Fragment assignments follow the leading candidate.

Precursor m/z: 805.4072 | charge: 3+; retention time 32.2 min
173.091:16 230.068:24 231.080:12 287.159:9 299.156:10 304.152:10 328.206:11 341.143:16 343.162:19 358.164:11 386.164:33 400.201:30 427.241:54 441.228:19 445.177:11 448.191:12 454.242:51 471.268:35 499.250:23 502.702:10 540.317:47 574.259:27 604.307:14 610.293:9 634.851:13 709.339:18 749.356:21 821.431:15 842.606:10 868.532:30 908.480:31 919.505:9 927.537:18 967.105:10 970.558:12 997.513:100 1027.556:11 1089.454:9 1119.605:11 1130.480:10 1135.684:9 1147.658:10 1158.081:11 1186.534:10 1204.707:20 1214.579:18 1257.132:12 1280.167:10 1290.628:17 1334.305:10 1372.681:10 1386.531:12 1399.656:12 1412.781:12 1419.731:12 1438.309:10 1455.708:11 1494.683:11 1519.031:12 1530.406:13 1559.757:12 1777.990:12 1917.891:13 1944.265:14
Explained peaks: 427.241 (y_3 +THR[+14.0157]); 540.317 (y_4 +I); 634.851 (y_11²⁺); 1158.081 (y_22²⁺); 386.164 (b_4); 499.250 (b_5 +I); 1399.656 (b_15-H2O); 343.162 (internal DNI)
Proposed sequence: VGDNITGGDIFGTVAENTLITHR[+14.0157] (about even)

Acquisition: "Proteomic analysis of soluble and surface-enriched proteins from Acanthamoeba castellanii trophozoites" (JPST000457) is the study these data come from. The sample: organism: Acanthamoeba castellanii; material: trophozoite cells; method: SDS-PAGE gel bands, nanoESI LC-MS/MS. Protease: trypsin.